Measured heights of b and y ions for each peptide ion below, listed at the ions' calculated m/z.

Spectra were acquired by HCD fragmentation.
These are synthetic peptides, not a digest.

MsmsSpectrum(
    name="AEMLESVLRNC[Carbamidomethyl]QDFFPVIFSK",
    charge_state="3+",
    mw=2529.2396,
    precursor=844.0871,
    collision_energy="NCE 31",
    peaks=[(147.11, 17, "y_1"), (201.09, 100, "b_2"), (234.14, 28, "y_2"), (332.13, 52, "b_3"), (345.71, 3, "y_6^2"), (381.21, 53, "y_3"), (445.21, 8, "b_4"), (494.30, 29, "y_4"), (574.25, 4, "b_5"), (593.37, 3, "y_5"), (690.42, 56, "y_6"), (760.35, 2, "b_7"), (829.41, 12, "y_13^2"), (837.49, 15, "y_7"), (885.95, 12, "y_14^2"), (935.49, 8, "y_15^2"), (979.00, 31, "y_16^2"), (984.56, 12, "y_8"), (1029.54, 6, "b_9"), (1043.52, 36, "y_17^2"), (1099.58, 9, "y_9"), (1100.07, 16, "y_18^2"), (1143.58, 4, "b_10"), (1165.59, 8, "y_19^2"), (1501.71, 2, "y_12"), (1546.70, 3, "b_13")]
)

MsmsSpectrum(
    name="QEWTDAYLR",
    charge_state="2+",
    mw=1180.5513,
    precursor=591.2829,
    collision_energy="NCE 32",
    peaks=[(175.12, 21, "y_1"), (258.11, 18, "b_2"), (288.20, 14, "y_2"), (444.19, 3, "b_3"), (451.27, 19, "y_3"), (462.73, 1, "y_7^2"), (522.30, 69, "y_4"), (637.33, 61, "y_5"), (738.38, 82, "y_6"), (924.46, 100, "y_7"), (1053.50, 13, "y_8")]
)

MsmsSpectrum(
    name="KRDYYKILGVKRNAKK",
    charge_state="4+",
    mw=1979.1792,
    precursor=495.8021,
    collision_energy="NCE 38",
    peaks=[(143.11, 1, "b_2^2"), (147.11, 50, "y_1"), (200.62, 3, "b_3^2"), (275.21, 11, "y_2"), (282.15, 7, "b_4^2"), (285.20, 10, "b_2"), (338.56, 2, "y_9^3"), (346.24, 3, "y_3"), (363.68, 5, "b_5^2"), (372.75, 3, "y_6^2"), (376.25, 1, "y_10^3"), (400.23, 38, "b_3"), (418.95, 2, "y_11^3"), (422.28, 6, "y_7^2"), (427.73, 63, "b_6^2"), (450.79, 60, "y_8^2"), (460.29, 2, "y_4"), (484.27, 50, "b_7^2"), (507.33, 100, "y_9^2"), (527.66, 2, "y_13^3"), (540.81, 13, "b_8^2"), (563.29, 24, "b_4"), (563.87, 57, "y_10^2"), (569.32, 5, "b_9^2"), (569.33, 5, "b_14^3"), (612.03, 14, "b_15^3"), (616.39, 10, "y_5"), (618.04, 13, "y_15^3"), (627.92, 17, "y_11^2"), (709.45, 3, "y_12^2"), (726.36, 65, "b_5"), (843.55, 3, "y_7"), (853.50, 3, "b_14^2"), (854.45, 49, "b_6"), (900.57, 25, "y_8"), (967.54, 5, "b_7"), (1013.66, 9, "y_9"), (1126.74, 2, "y_10")]
)

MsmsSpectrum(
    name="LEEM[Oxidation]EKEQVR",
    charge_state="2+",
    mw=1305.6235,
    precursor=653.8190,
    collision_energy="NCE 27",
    peaks=[(175.12, 14, "y_1"), (243.13, 21, "b_2"), (274.19, 8, "y_2"), (372.18, 8, "b_3"), (402.25, 13, "y_3"), (468.23, 24, "y_7^2"), (519.21, 5, "b_4"), (531.29, 23, "y_4"), (532.76, 100, "y_8^2"), (597.28, 34, "y_9^2"), (648.25, 8, "b_5"), (659.38, 19, "y_5"), (776.35, 3, "b_6"), (788.43, 20, "y_6"), (905.39, 3, "b_7"), (935.46, 13, "y_7"), (1064.50, 19, "y_8"), (1132.52, 9, "b_9")]
)

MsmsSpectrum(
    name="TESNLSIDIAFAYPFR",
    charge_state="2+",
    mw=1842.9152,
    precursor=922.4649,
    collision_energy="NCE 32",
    peaks=[(175.12, 17, "y_1"), (231.10, 32, "b_2"), (419.24, 38, "y_3"), (432.17, 8, "b_4"), (545.26, 7, "b_5"), (582.30, 22, "y_4"), (653.34, 19, "y_5"), (800.41, 26, "y_6"), (871.45, 41, "y_7"), (984.53, 41, "y_8"), (1099.56, 100, "y_9"), (1212.64, 43, "y_10"), (1299.67, 70, "y_11"), (1412.76, 15, "y_12"), (1526.80, 8, "y_13"), (1613.83, 7, "y_14")]
)

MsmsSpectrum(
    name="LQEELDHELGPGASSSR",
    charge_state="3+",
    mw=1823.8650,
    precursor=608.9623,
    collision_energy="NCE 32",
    peaks=[(175.12, 9, "y_1"), (242.15, 54, "b_2"), (262.15, 3, "y_2"), (331.17, 45, "y_7^2"), (349.18, 8, "y_3"), (359.68, 8, "y_8^2"), (371.19, 7, "b_3"), (433.21, 2, "b_7^2"), (436.22, 27, "y_4"), (497.73, 8, "b_8^2"), (500.24, 2, "b_4"), (507.25, 14, "y_5"), (549.27, 28, "y_11^2"), (554.27, 1, "b_9^2"), (564.27, 39, "y_6"), (606.78, 13, "y_12^2"), (613.32, 1, "b_5"), (659.82, 1, "b_12^2"), (661.33, 57, "y_7"), (663.33, 17, "y_13^2"), (718.35, 100, "y_8"), (727.85, 18, "y_14^2"), (728.35, 13, "b_6"), (792.37, 87, "y_15^2"), (831.43, 54, "y_9"), (856.40, 13, "y_16^2"), (960.47, 26, "y_10"), (994.45, 9, "b_8"), (1097.53, 9, "y_11"), (1107.53, 3, "b_9"), (1164.55, 7, "b_10"), (1212.56, 5, "y_12"), (1325.64, 1, "y_13")]
)

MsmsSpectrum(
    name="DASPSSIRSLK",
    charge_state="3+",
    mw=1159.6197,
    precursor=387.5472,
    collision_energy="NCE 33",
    peaks=[(147.11, 55, "y_1"), (187.07, 35, "b_2"), (260.20, 18, "y_2"), (274.10, 3, "b_3"), (347.23, 4, "y_3"), (352.23, 6, "y_6^2"), (395.74, 17, "y_7^2"), (444.27, 50, "y_8^2"), (487.79, 11, "y_9^2"), (503.33, 10, "y_4"), (616.41, 8, "y_5"), (703.45, 37, "y_6"), (790.48, 100, "y_7"), (887.53, 4, "y_8")]
)

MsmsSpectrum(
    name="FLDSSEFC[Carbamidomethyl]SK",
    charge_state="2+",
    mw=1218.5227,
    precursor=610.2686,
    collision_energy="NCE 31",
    peaks=[(147.11, 6, "y_1"), (234.14, 6, "y_2"), (261.16, 20, "b_2"), (394.18, 21, "y_3"), (541.24, 22, "y_4"), (670.29, 7, "y_5"), (757.32, 14, "y_6"), (844.35, 30, "y_7"), (959.38, 100, "y_8"), (1072.46, 15, "y_9")]
)

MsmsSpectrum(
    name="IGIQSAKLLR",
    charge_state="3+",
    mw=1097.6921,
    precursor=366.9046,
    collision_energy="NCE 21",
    peaks=[(171.11, 3, "b_2"), (175.12, 1, "y_1"), (201.15, 1, "y_3^2"), (265.19, 1, "y_4^2"), (284.20, 1, "b_3"), (288.20, 1, "y_2"), (300.71, 1, "y_5^2"), (344.23, 1, "y_6^2"), (349.71, 1, "b_7^2"), (401.29, 1, "y_3"), (408.26, 6, "y_7^2"), (412.26, 1, "b_4"), (464.80, 11, "y_8^2"), (493.31, 100, "y_9^2"), (499.29, 1, "b_5"), (529.38, 1, "y_4"), (570.32, 1, "b_6"), (600.42, 1, "y_5"), (687.45, 4, "y_6"), (698.42, 1, "b_7"), (811.50, 1, "b_8"), (815.51, 2, "y_7")]
)

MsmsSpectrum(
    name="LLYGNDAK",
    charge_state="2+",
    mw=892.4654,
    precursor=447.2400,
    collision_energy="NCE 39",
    peaks=[(147.11, 40, "y_1"), (218.15, 100, "y_2"), (227.18, 22, "b_2"), (333.18, 36, "y_3"), (447.22, 25, "y_4"), (504.24, 73, "y_5"), (667.30, 93, "y_6"), (780.39, 18, "y_7")]
)

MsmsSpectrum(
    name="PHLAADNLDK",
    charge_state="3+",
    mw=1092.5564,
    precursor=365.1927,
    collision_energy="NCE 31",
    peaks=[(147.11, 51, "y_1"), (235.12, 100, "b_2"), (262.14, 28, "y_2"), (348.20, 27, "b_3"), (375.22, 11, "y_3"), (419.24, 35, "b_4"), (489.27, 17, "y_4"), (490.28, 12, "b_5"), (604.29, 10, "y_5"), (605.30, 12, "b_6")]
)

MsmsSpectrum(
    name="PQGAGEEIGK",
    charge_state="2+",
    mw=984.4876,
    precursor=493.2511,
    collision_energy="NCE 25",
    peaks=[(147.11, 25, "y_1"), (204.13, 17, "y_2"), (226.12, 75, "b_2"), (283.14, 5, "b_3"), (317.22, 10, "y_3"), (354.18, 7, "b_4"), (444.72, 15, "y_9^2"), (632.33, 15, "y_6"), (669.28, 9, "b_7"), (760.38, 100, "y_8"), (782.37, 9, "b_8"), (888.44, 22, "y_9")]
)

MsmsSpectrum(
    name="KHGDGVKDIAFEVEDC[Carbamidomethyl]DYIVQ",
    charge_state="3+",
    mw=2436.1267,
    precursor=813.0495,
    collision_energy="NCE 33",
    peaks=[(147.08, 100, "y_1"), (246.14, 64, "y_2"), (266.16, 9, "b_2"), (323.18, 1, "b_3"), (359.23, 1, "y_3"), (438.21, 7, "b_4"), (475.76, 1, "b_9^2"), (495.23, 1, "b_5"), (511.27, 3, "b_10^2"), (584.81, 4, "b_11^2"), (594.30, 6, "b_6"), (649.33, 11, "b_12^2"), (698.86, 12, "b_13^2"), (722.39, 3, "b_7"), (763.39, 7, "b_14^2"), (820.90, 8, "b_15^2"), (837.42, 4, "b_8"), (900.91, 2, "b_16^2"), (950.51, 5, "b_9"), (958.43, 32, "b_17^2"), (1021.54, 5, "b_10"), (1039.96, 15, "b_18^2"), (1096.50, 5, "b_19^2"), (1168.61, 3, "b_11"), (1297.65, 3, "b_12"), (1396.72, 1, "b_13")]
)